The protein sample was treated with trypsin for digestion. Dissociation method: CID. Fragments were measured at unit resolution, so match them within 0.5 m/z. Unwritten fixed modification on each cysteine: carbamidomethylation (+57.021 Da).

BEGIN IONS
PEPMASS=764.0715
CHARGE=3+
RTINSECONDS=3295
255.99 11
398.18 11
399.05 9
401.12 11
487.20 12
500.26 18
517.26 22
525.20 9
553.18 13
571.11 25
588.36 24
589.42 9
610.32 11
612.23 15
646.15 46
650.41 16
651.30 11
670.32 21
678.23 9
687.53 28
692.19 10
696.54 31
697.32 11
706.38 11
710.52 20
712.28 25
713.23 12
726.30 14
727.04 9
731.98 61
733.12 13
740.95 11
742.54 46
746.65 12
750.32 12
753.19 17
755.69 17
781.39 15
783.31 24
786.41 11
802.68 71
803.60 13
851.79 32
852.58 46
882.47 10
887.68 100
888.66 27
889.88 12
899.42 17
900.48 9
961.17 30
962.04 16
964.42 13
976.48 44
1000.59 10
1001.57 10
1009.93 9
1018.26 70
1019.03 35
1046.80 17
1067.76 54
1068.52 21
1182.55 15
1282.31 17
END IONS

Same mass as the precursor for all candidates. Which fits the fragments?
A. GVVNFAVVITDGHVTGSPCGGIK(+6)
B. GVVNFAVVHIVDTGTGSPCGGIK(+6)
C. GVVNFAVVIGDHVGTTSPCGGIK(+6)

The answer is A. A count of matched b and y ions gives 19 for A, 15 for B and 16 for C.

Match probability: 99%
Fragment assignments: 781.39 [y8+] | 882.47 [y9+] | 646.15 [y13++] | 696.54 [y14++] | 753.19 [y15++] | 802.68 [y16++] | 851.79 [y17++] | 887.68 [y18++] | 961.17 [y19++] | 1018.26 [y20++] | 1067.76 [y21++] | 712.28 [y21+++] | 517.26 [b5+] | 786.41 [b8+] | 899.42 [b9+] | 1000.59 [b10+] | 755.69 [b15++] | 500.26 [b5-NH3+] | 670.32 [b7-NH3+] | 746.65 [b15-H2O++] | 588.36 [b6+ or y12++] | 687.53 [b7+ or y14-H2O++] | 706.38 [y7-H2O+ or y21-H2O+++] | 900.48 [b9+ 13C]